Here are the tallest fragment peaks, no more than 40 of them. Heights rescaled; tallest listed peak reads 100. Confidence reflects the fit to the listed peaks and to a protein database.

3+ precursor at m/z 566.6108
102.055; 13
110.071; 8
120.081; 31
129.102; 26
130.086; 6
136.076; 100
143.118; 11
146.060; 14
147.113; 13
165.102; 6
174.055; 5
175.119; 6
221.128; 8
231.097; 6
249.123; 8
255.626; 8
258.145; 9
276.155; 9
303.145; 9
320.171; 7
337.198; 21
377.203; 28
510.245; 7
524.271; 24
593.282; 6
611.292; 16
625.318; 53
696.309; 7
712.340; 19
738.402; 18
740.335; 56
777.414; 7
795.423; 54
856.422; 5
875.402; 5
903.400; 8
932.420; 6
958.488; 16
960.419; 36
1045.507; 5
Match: YRW(kyn)TEYGLTFTEK
Est. probability: 90%
Calculated mass: 1696.8097 Da | Intensity explained: 87% | Backbone bonds with an ion: 11 of 12 | Source protein: Non-selective voltage-gated ion channel VDAC1 (VDAC1, P21796) | Residues: 62-74 | Taxon: Homo sapiens
Annotated peaks:
* 102.06 = immonium E
* 120.08 = immonium F
* 129.10 = y(1)-H2O
* 130.09 = y(1)-NH3
* 136.08 = immonium Y
* 147.11 = y(1)
* 221.13 = TF-CO internal
* 231.10 = TE internal
* 249.12 = TF internal
* 255.63 = b(3)^2
* 258.15 = y(2)-H2O
* 276.16 = y(2)
* 303.15 = b(2)-NH3
* 320.17 = b(2)
* 377.20 = y(3)
* 510.25 = b(3)
* 524.27 = y(4)
* 593.28 = b(4)-H2O
* 611.29 = b(4)
* 625.32 = y(5)
* 712.34 = a(5)
* 738.40 = y(6)
* 740.34 = b(5)
* 777.41 = y(7)-H2O
* 795.42 = y(7)
* 875.40 = a(6)
* 903.40 = b(6)
* 932.42 = a(7)
* 958.49 = y(8)
* 960.42 = b(7)

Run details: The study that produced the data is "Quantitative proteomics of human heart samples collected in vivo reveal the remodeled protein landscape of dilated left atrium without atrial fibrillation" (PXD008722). The material is from Homo sapiens. Sample conditions: material: right atrium biopsy; clinical group: mitral valve regurgitation; fraction: 5. For digestion, trypsin was used. The spectra come from Q Exactive, and fragmentation was by HCD.